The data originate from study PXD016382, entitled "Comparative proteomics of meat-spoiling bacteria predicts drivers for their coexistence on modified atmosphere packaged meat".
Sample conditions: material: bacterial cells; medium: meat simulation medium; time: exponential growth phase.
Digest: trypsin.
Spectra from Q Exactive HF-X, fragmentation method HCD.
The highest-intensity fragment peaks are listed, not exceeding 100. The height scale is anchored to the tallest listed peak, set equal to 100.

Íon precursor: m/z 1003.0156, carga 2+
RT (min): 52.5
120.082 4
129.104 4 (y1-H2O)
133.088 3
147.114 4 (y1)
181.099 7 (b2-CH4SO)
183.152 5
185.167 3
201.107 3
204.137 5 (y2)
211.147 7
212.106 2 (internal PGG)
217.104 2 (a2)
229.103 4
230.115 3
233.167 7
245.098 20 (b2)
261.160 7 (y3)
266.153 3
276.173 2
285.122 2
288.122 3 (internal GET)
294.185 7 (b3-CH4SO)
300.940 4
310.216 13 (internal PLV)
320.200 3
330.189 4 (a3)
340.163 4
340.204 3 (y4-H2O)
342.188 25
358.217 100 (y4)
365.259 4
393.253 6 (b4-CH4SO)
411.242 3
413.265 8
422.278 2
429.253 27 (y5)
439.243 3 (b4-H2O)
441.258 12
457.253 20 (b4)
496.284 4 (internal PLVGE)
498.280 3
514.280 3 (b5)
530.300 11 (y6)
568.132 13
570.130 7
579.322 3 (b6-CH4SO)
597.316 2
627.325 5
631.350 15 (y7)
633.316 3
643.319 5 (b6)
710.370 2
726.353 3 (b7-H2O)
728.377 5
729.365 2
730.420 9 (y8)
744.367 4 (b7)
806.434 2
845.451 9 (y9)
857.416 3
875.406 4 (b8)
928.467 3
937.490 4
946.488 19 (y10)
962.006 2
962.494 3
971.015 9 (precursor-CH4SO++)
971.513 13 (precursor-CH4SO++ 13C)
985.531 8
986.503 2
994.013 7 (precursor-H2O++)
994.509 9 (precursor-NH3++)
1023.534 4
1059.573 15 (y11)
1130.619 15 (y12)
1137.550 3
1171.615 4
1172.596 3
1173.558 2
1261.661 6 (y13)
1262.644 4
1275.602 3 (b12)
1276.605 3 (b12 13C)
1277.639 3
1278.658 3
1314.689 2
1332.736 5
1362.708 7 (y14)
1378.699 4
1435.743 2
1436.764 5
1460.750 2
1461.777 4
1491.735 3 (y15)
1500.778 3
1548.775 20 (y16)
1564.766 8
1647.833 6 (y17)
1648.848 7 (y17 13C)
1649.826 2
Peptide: M(ox)PLVGETMALTDVTTAPGGK 98%
Mods: oxidation on M1 | Calculated monoisotopic mass: 2003.9908 Da | Error: +12.9 ppm | Matched intensity: 65% | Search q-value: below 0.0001 | Precursor neutral mass: 2004.017 Da